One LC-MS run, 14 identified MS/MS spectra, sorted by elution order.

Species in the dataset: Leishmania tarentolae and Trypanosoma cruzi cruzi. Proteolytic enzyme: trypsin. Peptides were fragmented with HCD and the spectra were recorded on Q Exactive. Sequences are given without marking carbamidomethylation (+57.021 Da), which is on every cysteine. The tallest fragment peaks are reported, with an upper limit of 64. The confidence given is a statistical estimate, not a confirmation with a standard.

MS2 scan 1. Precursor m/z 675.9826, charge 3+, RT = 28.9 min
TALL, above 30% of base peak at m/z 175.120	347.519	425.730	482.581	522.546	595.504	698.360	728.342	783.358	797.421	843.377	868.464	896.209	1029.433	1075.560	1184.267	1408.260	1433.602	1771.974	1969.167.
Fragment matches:
mz,ion
175.120,y1
425.730,b9-18^2
698.360,b7
728.342,y7
783.358,y16-18^2
797.421,b8
843.377,y8
868.464,b9
1029.433,y10
Proposed peptides:
1) QASRPASVAEGEDGNASHSR: probable
Share of listed intensity explained: 52%
Precursor neutral mass: 2024.926 Da

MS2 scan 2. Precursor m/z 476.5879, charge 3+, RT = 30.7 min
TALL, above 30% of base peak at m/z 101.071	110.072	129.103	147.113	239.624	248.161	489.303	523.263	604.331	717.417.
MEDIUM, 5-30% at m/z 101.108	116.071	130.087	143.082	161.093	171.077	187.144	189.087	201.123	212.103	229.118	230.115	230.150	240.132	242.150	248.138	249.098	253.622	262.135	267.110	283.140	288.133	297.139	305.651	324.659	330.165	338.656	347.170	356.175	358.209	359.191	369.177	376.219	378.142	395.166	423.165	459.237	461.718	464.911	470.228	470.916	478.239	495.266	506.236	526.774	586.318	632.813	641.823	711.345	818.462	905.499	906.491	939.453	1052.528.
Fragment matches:
mz,ion
101.071,immonium Q
101.108,a1
110.072,immonium H
116.071,y2-17^2
129.103,y1-18
130.087,y1-17
147.113,y1
161.093,int ST-28
171.077,int ST-18
189.087,int ST
201.123,int LD-28
212.103,int QT-18
229.118,int LD
230.115,int QT
230.150,y2-18
240.132,b2-17
242.150,int LQ
248.161,y2
249.098,int EH-18
253.622,b4-17^2
262.135,b4^2
267.110,int EH
297.139,b5-17^2
305.651,b5^2
330.165,int TLD
347.170,b6-18^2
356.175,b6^2
358.209,a3
359.191,y3-17
369.177,b3-17
376.219,y3
395.166,int QEH
461.718,b8-17^2
470.228,b8^2
470.916,precursor-17^3
489.303,y4
495.266,a4
506.236,b4-17
523.263,b4
526.774,b9^2
586.318,y5-18
604.331,y5
632.813,b11-17^2
641.823,y11-17^2
711.345,b6
717.417,y6
818.462,y7
905.499,y8
939.453,b8
1052.528,b9
Proposed peptides:
1) KQEHSTLDLQTK: secure
Share of listed intensity explained: 85%
Precursor neutral mass: 1426.742 Da

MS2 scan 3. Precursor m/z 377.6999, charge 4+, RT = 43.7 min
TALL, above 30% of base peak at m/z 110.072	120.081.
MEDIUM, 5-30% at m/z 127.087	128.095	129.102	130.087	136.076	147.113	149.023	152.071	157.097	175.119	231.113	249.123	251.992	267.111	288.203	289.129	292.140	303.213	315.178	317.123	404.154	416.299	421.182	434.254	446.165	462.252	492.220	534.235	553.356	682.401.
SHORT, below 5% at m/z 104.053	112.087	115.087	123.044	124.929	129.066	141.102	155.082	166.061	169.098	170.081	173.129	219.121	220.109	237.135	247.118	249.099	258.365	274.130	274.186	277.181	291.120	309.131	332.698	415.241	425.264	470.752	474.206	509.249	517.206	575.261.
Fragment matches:
mz,ion
110.072,immonium H
112.087,immonium R-17
120.081,immonium F
129.102,y1-18
130.087,y1-17
147.113,y1
237.135,int VH
249.099,int HE-18
267.111,int HE
277.181,y4^2
303.213,y2
332.698,y5-18^2
415.241,y6^2
416.299,y3
470.752,y7-17^2
534.235,b5-17
553.356,y4
682.401,y5
Proposed peptides:
1) NVHEAQFEHLRK: secure
Share of listed intensity explained: 53%
Precursor neutral mass: 1506.770 Da

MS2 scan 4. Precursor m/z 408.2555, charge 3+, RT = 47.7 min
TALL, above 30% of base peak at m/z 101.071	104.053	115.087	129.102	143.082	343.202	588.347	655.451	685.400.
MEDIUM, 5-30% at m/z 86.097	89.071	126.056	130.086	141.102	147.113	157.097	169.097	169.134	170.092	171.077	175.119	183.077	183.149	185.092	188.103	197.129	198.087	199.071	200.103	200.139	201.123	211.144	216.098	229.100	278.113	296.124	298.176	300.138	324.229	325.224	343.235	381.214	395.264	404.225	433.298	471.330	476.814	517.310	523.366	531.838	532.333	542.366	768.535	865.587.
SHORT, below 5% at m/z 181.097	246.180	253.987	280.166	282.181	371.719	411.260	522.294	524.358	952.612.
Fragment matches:
mz,ion
86.097,immonium L/I
101.071,immonium Q
115.087,a2
129.102,y1-18
130.086,y1-17
143.082,b2
147.113,y1
246.180,y2
280.166,int SPL-18
298.176,int SPL
324.229,int PLL
325.224,y3-18
343.235,y3
395.264,int PLLA
411.260,int SPLL
433.298,y8^2
471.330,y4
476.814,y9^2
531.838,y10-18^2
532.333,y10-17^2
542.366,y5
655.451,y6
768.535,y7
865.587,y8
952.612,y9
Proposed peptides:
1) AAQSPLLAKPVK: secure
Share of listed intensity explained: 46%
Precursor neutral mass: 1221.745 Da
Likely co-fragmented peptide: MPALTQR/2 at m/z 408.72, with y1 175.119, b2 229.100, b3 300.138, y3 404.225, y4 517.310, y5 588.347, y6 685.400

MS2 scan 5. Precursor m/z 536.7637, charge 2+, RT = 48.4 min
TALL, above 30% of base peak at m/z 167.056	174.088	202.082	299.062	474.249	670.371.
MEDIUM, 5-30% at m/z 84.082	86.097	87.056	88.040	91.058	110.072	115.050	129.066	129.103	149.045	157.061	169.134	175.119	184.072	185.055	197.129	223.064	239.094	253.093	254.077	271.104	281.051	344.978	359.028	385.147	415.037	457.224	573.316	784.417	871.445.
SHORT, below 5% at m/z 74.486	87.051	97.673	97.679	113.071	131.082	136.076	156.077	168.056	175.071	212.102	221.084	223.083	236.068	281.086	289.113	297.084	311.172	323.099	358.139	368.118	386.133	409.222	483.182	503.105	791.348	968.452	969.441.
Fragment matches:
mz,ion
87.056,a1
157.061,int SS-18
169.134,int PV-28
174.088,a2
175.071,int SS
175.119,y1
184.072,b2-18
185.055,b2-17
197.129,int PV
202.082,b2
212.102,int NP
271.104,b3-18
289.113,b3
311.172,int NPV
385.147,b4-18
386.133,b4-17
457.224,y4-17
474.249,y4
483.182,b5-17
573.316,y5
670.371,y6
784.417,y7
871.445,y8
Proposed peptides:
1) NSSNPVPAMR: secure
Share of listed intensity explained: 53%
Precursor neutral mass: 1071.513 Da

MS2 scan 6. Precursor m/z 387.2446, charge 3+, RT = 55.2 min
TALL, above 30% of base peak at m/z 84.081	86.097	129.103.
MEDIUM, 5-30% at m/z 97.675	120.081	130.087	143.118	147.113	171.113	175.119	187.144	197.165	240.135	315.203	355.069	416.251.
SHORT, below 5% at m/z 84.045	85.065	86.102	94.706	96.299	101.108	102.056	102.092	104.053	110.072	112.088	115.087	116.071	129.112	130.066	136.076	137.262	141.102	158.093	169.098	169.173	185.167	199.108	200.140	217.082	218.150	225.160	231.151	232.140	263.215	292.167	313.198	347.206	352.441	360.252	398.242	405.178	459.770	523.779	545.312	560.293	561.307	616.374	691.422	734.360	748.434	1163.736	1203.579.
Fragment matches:
mz,ion
84.081,immonium K-17
86.097,immonium L/I
101.108,a1
120.081,immonium F
129.103,y1-18
130.087,y1-17
141.102,b3-18^2
147.113,y1
200.140,y2-18
218.150,y2
225.160,b2-17
315.203,y3
398.242,y4-18
416.251,y4
459.770,y9^2
616.374,b6
691.422,y6
748.434,y7
Proposed peptides:
1) KIGLGFKTPAK: secure
Share of listed intensity explained: 70%
Precursor neutral mass: 1158.712 Da

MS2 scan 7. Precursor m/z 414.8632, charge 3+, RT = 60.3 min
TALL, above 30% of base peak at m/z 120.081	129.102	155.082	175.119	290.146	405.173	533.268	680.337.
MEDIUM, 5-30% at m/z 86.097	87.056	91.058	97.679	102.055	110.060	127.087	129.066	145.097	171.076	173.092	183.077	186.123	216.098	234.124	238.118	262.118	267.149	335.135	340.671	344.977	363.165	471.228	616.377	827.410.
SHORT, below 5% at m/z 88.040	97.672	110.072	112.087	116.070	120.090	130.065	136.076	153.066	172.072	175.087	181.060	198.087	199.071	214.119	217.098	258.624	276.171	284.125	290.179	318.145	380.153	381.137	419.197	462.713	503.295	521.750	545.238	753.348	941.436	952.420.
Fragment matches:
mz,ion
87.056,immonium N
88.040,immonium D
102.055,a1
112.087,immonium R-17
120.081,immonium F
173.092,a2
175.119,y1
183.077,b2-18
198.087,int TN-18
216.098,int TN
234.124,int NF-28
258.624,y4-17^2
262.118,int NF
276.171,int FK
284.125,b3-18
290.146,y2
340.671,y5^2
363.165,int TNF
405.173,y3
462.713,y7-17^2
471.228,y7^2
521.750,y8^2
533.268,y4
545.238,b5-18
680.337,y5
827.410,y6
Proposed peptides:
1) EATNFFKDDR: secure
Share of listed intensity explained: 60%
Precursor neutral mass: 1241.568 Da

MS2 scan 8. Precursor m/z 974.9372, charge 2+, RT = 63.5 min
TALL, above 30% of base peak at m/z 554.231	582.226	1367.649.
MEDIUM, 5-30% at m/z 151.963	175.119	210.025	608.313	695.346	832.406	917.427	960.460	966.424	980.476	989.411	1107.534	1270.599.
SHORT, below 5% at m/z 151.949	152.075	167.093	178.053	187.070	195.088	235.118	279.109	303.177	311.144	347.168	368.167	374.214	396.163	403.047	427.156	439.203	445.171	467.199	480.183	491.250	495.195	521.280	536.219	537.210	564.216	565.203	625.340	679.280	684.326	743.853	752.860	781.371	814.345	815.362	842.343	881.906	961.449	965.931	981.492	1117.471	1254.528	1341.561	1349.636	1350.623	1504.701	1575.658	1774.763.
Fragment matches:
mz,ion
167.093,int GH-28
175.119,y1
187.070,b2
195.088,int GH
235.118,int HP
303.177,y2
374.214,y3
427.156,b6-18
445.171,b6
521.280,y4
554.231,a7
564.216,b7-18
582.226,b7
608.313,y5
679.280,b8
684.326,y11^2
695.346,y6
743.853,y12-18^2
752.860,y12^2
781.371,y13^2
814.345,a9
832.406,y7
842.343,b9
881.906,y16^2
917.427,y17^2
960.460,y8
965.931,precursor-18^2
966.424,precursor-17^2
989.411,b10
1107.534,y9
1117.471,b11
1254.528,b12
1270.599,y10
1341.561,b13
1349.636,y11-18
1350.623,y11-17
1367.649,y11
1504.701,y12
1575.658,b15
1774.763,b17
Proposed peptides:
1) DAGGSGHPYFQHSSFAQR: secure
Share of listed intensity explained: 84%
Precursor neutral mass: 1947.860 Da

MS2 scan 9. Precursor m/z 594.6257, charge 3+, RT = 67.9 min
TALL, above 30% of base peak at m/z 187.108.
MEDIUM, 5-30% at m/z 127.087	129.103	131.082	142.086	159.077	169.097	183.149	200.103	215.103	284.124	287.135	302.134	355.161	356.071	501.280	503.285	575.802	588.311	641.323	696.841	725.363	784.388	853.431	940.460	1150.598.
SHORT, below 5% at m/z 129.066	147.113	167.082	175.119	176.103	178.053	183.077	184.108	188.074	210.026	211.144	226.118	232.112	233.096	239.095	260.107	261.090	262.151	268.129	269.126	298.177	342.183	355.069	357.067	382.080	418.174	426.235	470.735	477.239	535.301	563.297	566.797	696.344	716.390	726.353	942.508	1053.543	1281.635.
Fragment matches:
mz,ion
131.082,int SA-28
159.077,int SA
169.097,int PA
175.119,y1
183.149,int PL-28
187.108,a2
200.103,int AQ
211.144,int PL
215.103,b2
232.112,int QM-28
260.107,int QM
262.151,y2
269.126,int SAQ-18
284.124,b3-18
287.135,int SAQ
298.177,int PLS
302.134,b3
342.183,int MPL
355.161,b4-18
418.174,int SAQM
426.235,int PLSQ
470.735,y9^2
501.280,y5
563.297,int PLSQH
566.797,y11-18^2
575.802,y11^2
588.311,y6
641.323,y12^2
696.344,y13-18^2
696.841,y13-17^2
725.363,y7
784.388,y15^2
853.431,y8
940.460,y9
1053.543,y10
1150.598,y11
1281.635,y12
Proposed peptides:
1) DVSAQMPLSQHSPAASR: secure
Share of listed intensity explained: 81%
Precursor neutral mass: 1780.855 Da

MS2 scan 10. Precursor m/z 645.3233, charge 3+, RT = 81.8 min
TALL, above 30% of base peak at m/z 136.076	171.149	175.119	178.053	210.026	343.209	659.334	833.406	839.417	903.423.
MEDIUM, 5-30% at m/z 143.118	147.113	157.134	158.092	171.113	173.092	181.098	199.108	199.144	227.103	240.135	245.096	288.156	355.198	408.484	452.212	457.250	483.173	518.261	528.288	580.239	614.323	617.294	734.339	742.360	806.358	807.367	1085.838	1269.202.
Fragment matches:
mz,ion
136.076,immonium Y
158.092,y1-17
171.149,a2
175.119,y1
199.108,int PE-28
199.144,b2
227.103,int PE
245.096,int PM[Oxidation]
343.209,y3
355.198,int PEK
452.212,y8^2
457.250,y4
518.261,int PEKY
528.288,y5
659.334,y6
734.339,int PEKYTD
806.358,y7
839.417,y8-64
903.423,y8
Proposed peptides:
1) VVPEKYTDVPM[Oxidation]MANPAR: probable
2) VVPEKYTDVPMM[Oxidation]ANPAR: outside chance
Positional isomers that this scan does not fully resolve.
Share of listed intensity explained: 58%
Precursor neutral mass: 1932.948 Da

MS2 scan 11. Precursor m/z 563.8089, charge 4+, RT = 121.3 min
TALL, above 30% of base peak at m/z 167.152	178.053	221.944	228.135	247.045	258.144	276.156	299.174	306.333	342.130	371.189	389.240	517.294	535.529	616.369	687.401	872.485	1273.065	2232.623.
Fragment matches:
mz,ion
228.135,int IN
258.144,y2-18
276.156,y2
299.174,int INA
389.240,y3
517.294,y4
616.369,y5
687.401,y6
872.485,y8
Proposed peptides:
1) TQREVRWPDVINAAVQIEK: probable
Share of listed intensity explained: 53%
Precursor neutral mass: 2251.206 Da

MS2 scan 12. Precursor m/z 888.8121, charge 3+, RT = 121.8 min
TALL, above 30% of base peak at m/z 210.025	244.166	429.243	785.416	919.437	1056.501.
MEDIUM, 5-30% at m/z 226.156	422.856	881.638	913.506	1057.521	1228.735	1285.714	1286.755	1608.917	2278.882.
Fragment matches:
mz,ion
226.156,y2-18
244.166,y2
429.243,y4
785.416,y7
913.506,y8
919.437,b7
1056.501,b8
1285.714,y12
1608.917,y15
Proposed peptides:
1) VMRFEQQHPLLSTALKQLDGQPK: probable
Share of listed intensity explained: 72%
Precursor neutral mass: 2663.414 Da

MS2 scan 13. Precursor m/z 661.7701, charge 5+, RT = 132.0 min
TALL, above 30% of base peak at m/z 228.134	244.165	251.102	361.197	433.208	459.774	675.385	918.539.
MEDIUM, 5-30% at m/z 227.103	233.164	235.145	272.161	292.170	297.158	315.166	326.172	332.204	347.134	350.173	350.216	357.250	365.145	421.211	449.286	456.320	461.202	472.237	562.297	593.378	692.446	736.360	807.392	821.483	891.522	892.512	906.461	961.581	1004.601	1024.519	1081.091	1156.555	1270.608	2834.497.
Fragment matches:
mz,ion
227.103,int PE
228.134,b2
244.165,y2
251.102,int SY
272.161,int VAT
297.158,b3-18
315.166,b3
326.172,int PEV
347.134,int NSY-18
350.173,int SYV
357.250,y3
365.145,int NSY
421.211,int SYVA
449.286,int VHVL
456.320,y4
459.774,y8^2
461.202,b4-17
472.237,int KLDD
562.297,int PEVHV
593.378,y5
675.385,int PEVHVL
692.446,y6
821.483,y7
918.539,y8
961.581,y16^2
1024.519,b17^2
Proposed peptides:
1) INSYVATYKLDDPQWRPLLLPEVHVLPK: probable
Share of listed intensity explained: 70%
Precursor neutral mass: 3303.814 Da

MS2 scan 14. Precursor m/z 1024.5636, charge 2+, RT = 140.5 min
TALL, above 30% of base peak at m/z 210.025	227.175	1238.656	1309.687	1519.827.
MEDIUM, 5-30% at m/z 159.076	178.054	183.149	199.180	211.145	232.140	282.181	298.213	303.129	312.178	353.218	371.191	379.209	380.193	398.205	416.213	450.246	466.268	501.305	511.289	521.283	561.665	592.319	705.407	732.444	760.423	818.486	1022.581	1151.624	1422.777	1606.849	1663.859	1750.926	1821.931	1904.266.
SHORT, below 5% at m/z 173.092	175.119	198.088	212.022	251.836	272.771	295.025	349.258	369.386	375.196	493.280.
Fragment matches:
mz,ion
159.076,int AS
175.119,y1
183.149,int PI-28
199.180,a2
211.145,int PI
227.175,b2
232.140,y2
282.181,int PIA
298.213,b3
303.129,int ASGS
379.209,y3
450.246,y4
511.289,b6-18
521.283,y5
592.319,y6
705.407,y7
760.423,y15^2
818.486,y8
1022.581,y10
1151.624,y11
1238.656,y12
1309.687,y13
1422.777,y14
1519.827,y15
1606.849,y16
1663.859,y17
1750.926,y18
1821.931,y19
Proposed peptides:
1) LLASGSPIASEGFLLAAAFGR: secure
Share of listed intensity explained: 75%
Precursor neutral mass: 2047.113 Da